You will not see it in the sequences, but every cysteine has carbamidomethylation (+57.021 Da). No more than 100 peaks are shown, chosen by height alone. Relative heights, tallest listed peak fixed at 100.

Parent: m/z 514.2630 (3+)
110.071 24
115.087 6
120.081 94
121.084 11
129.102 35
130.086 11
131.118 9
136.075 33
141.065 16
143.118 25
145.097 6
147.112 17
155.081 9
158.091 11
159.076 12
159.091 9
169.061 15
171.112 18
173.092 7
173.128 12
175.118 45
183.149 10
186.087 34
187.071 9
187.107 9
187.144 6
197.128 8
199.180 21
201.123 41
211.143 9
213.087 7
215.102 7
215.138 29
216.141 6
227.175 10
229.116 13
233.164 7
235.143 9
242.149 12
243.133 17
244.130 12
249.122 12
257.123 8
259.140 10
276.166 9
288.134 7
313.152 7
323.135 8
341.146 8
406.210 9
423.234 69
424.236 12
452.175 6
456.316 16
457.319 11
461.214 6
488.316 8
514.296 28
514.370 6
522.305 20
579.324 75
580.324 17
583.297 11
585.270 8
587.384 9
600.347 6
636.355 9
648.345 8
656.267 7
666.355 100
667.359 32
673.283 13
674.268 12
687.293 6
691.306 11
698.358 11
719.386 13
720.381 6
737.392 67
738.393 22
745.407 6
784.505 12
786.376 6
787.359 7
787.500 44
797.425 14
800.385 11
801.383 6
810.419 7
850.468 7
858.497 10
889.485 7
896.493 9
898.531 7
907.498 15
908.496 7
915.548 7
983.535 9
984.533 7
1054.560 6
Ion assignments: y6 666.355; immonium F 120.081; y5 579.324; y3 423.234; y7 737.392; y1 175.118; b2 186.087; y6 M+1 667.359; int GL-CO 143.118; y7 M+1 738.393; y4 522.305; int GL 171.112; y5 M+1 580.324; int AS-H2O 141.065; b2-NH3 169.061; y9 907.498; y7-H2O 719.386; y3 M+1 424.236; int AS 159.076; int SGV 244.130; int GLA 242.149; int FT 249.122; a2 158.091; y11-H2O++ 583.297; b7 691.306; immonium F M+1 121.084; y2-NH3 259.140; y3-NH3 406.210; int AT-H2O 155.081; y2 276.166; y6-H2O 648.345; b4-NH3 341.146; b3 257.123; b8-NH3 787.359; y9 M+1 908.496; y8 850.468; int AT 173.092; y9-H2O 889.485; y10 1054.560; b8-H2O 786.376; int AT-CO 145.097
Match: ANATEFGLASGVFTR (0.99)
Modifications: none; Chemical formula: C68H105N19O22; Theoretical neutral mass: 1539.7682 Da; Precursor mass error: -0.6 ppm; Share of listed intensity explained: 56%; Cleavages seen: 12 of 14; Protein: Cytosolic 10-formyltetrahydrofolate dehydrogenase (Aldh1l1, Q8R0Y6); Residues: 827-841; Protein's organism: Mus musculus; Order not fixed by the main ion series: A1-N2, T4-E5

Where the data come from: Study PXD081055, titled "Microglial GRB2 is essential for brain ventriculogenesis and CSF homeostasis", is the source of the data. Organism of origin: Mus musculus. Conditions of this sample: material: whole brain; genotype: microglia-specific Grb2 knockout (Cx3cr1-Cre Grb2 fl/fl); health: hydrocephalus. Peptides were generated by digestion with trypsin. Which instrument and fragmentation? Q Exactive Plus and HCD.